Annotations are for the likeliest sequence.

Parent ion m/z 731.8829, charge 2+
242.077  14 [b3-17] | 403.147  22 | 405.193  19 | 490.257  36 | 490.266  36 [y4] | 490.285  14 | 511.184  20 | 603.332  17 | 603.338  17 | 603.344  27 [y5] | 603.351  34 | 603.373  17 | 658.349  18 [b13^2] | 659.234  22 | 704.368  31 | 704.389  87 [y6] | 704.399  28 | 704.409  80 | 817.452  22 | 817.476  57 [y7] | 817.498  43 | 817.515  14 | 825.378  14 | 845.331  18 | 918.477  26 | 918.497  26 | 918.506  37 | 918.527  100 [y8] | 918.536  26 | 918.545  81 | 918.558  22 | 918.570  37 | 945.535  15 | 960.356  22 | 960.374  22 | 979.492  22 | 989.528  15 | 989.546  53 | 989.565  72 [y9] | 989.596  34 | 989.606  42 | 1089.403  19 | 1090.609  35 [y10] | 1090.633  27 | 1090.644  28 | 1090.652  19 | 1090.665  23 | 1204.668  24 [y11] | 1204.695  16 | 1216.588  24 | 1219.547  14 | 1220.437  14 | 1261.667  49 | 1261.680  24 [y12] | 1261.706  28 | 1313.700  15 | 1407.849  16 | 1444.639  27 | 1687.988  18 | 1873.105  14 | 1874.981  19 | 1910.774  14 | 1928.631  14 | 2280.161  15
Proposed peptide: NSGNTATLTISRVE (confidence 0.99)
Formula: C59H103N19O24
Theoretical neutral mass: 1461.7423 Da
Precursor mass error: +6.1 ppm
Matched intensity: 27%
Backbone bonds with an ion: 10 of 13
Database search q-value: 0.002
Taxon: Homo sapiens
Observed mass: 1461.751 Da

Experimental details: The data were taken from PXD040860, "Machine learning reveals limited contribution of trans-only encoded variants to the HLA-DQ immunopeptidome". The specimen is from Homo sapiens. Sample conditions: run type: fraction series; strain: IHW09060; material: HLA-homozygous B lymphoblastoid cells; medium: RPMI with 15% fetal bovine serum and sodium pyruvate; extract: HLA-DQ-bound peptides (SPVL3 antibody affinity eluate); fraction: RP-HPLC fraction 19. The spectra come from peptides that were not subjected to protease digestion. Mass spectrometer: TripleTOF 5600.